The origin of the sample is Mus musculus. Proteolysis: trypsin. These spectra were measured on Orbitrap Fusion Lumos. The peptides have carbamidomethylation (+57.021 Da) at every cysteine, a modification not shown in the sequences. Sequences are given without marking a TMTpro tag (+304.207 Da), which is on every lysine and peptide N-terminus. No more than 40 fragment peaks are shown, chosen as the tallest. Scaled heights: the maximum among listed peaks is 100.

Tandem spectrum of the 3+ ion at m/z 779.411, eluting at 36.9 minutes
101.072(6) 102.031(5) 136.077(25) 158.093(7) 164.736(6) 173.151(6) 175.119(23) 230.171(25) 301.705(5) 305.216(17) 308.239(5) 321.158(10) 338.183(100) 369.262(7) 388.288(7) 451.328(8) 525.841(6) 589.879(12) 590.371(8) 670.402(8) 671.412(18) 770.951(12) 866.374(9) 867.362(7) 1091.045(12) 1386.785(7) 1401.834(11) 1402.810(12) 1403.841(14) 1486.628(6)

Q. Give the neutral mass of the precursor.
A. 2335.211 Da, from (m/z − 1.00728) × 3.

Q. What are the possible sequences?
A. KIAEQYESYYDYR 99%

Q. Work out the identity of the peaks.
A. 101.072 = Q immonium | 136.077 = Y immonium | 158.093 = y1-NH3 | 175.119 = y1 | 305.216 = whole tag | 321.158 = y2-NH3 | 338.183 = y2 | 369.262 = b1^2 | 525.841 = b4^2 | 589.879 = b5^2 | 671.412 = b6^2 | 866.374 = y6 | 1486.628 = y11

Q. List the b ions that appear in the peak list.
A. b1, b4, b5 and b6.

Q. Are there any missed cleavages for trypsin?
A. 1 in total, after K1.